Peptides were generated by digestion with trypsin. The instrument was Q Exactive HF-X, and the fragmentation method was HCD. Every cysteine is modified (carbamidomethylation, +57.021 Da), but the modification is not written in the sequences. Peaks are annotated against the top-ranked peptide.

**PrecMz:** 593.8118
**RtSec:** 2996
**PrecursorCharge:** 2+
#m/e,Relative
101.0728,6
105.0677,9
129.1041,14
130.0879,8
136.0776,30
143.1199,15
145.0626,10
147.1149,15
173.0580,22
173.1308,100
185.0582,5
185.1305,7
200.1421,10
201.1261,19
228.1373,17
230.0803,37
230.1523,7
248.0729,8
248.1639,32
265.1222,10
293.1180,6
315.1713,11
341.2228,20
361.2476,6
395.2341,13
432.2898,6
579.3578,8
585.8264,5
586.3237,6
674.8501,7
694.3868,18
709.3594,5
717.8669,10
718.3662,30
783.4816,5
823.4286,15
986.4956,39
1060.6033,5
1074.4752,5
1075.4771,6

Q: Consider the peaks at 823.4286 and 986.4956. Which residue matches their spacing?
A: Observed 163.0670, residue mass 163.0633, matched to tyrosine (Y).

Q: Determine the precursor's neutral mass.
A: The m/z less the proton mass (1.00728), all multiplied by 2, is 1185.609 Da.

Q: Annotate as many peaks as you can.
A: 147.1149 y1; 248.1639 y2; 395.2341 y3; 579.3578 y5; 694.3868 y6; 823.4286 y7; 986.4956 y8; 201.1261 b2; 129.1041 y1-H2O; 130.0879 y1-NH3; 230.1523 y2-H2O; 173.1308 a2; 185.1305 int. AL; 265.1222 int. YE-CO; 293.1180 int. YE; 136.0776 imm(Y)

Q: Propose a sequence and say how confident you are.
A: {"SIYEDALFTK": "confident"}
Probably co-isolated: DGGLSCQFEHTLAITK, 3+, precursor 592.97. Ions: 173.0580 b2; 230.0803 b3; 361.2476 y3; 432.2898 y4; 783.4816 y7